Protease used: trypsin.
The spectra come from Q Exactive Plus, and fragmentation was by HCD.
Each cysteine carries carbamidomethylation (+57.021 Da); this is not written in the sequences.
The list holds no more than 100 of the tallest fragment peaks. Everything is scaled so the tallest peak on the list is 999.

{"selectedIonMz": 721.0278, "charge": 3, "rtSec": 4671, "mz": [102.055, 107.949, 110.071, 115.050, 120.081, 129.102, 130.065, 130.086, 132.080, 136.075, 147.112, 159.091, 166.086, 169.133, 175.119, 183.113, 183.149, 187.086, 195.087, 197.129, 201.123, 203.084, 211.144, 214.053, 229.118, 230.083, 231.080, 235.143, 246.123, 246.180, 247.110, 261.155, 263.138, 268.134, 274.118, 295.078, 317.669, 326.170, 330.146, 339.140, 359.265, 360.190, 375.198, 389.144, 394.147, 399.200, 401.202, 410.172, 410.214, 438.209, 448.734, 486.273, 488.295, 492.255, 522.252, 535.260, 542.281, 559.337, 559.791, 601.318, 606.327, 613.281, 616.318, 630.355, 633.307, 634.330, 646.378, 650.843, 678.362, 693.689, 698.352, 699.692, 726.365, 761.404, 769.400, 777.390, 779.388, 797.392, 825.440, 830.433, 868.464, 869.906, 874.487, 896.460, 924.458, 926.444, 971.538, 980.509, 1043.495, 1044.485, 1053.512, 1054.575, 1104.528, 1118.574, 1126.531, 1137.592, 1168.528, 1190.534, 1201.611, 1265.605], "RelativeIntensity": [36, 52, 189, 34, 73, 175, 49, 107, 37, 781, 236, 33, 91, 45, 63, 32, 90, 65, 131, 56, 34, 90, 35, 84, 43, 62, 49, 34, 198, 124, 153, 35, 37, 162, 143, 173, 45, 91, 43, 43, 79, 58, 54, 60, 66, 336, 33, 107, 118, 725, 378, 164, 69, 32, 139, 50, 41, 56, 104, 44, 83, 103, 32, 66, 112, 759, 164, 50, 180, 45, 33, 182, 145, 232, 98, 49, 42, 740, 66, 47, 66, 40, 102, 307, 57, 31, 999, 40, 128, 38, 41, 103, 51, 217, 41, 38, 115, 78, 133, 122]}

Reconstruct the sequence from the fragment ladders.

A precursor at m/z 721.0278 with charge 3+ means a neutral mass of 2160.062 Da.

For the y series, read from the C-terminus and start from water plus a proton (19.018):
y1 147.112: +128.094 = K
y2 246.180: +99.068 = V
y3 359.265: +113.085 = L/I
y? 646.378: +287.113 = a gap, perhaps T + W
y? 761.404: +115.026 = D
y? 874.487: +113.083 = L/I
y? 971.538: +97.051 = P
y? 1118.574: +147.036 = M(+15.99)
y? 1265.605: +147.031 = M(+15.99)
Remainder from the last y ion to MH+: 895.46 = a gap, not read here

Take a proton (1.007) as the start and read the b series from the N-terminus:
b2 195.087: +194.080 = a gap, perhaps G + H
b4 339.140: +144.053 = a gap, perhaps G + S
b5 438.209: +99.069 = V
b6 535.260: +97.051 = P
b7 634.330: +99.070 = V
b8 797.392: +163.062 = Y
b9 896.460: +99.068 = V
b10 1043.495: +147.035 = M(+15.99)
b11 1190.534: +147.039 = M(+15.99)

From these steps alone: <194.080><144.053>VPVYVM(ox)M(ox)PLD<287.113>LVK. L = Leu or Ile.

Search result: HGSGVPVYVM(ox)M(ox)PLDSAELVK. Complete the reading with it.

194.080 = HG (calculated 194.080)
144.053 = SG (calculated 144.053)
287.113 = SAE (calculated 287.112)
Peptide mass: 2160.060 Da (calculated).

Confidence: almost certain, 99%
Labelled peaks: y9 at 971.538; immonium Y at 136.075; b7 at 634.330; b8 at 797.392; b5 at 438.209; b9++ at 448.734; b8++ at 399.200; b9 at 896.460; y1 at 147.112; y7 at 761.404; y10 at 1118.574; immonium H at 110.071; precursor-CH4SO+++ at 699.692; y1-H2O at 129.102; int(M(ox)M(ox)) at 295.078; y9++ at 486.273; y6 at 646.378; b6++ at 268.134; int(VM(ox)) at 247.110; b10++ at 522.252; y11-CH4SO at 1201.611; b2 at 195.087; b10 at 1043.495; y2 at 246.180; y11 at 1265.605; a5 at 410.214; y11++ at 633.307; y1-NH3 at 130.086; int(YVM(ox)) at 410.172; y10++ at 559.791; int(PLDSAE) at 613.281; y10-CH4SO at 1054.575; y8 at 874.487; a8 at 769.400; int(PLD) at 326.170; int(PL-CO) at 183.149; y3 at 359.265; b11 at 1190.534; int(VM(ox)M(ox)) at 394.147; a9 at 868.464; int(PVY) at 360.190; int(VP) at 197.129; b6 at 535.260; b7++ at 317.669; int(VP-CO) at 169.133; int(LD) at 229.118; b4 at 339.140; b8-H2O at 779.388; b11-CH4SO at 1126.531; int(VY) at 263.138; immonium E at 102.055; int(PL) at 211.144; int(LD-CO) at 201.123; int(VY-CO) at 235.143; int(SAEL) at 401.202; b7-H2O at 616.318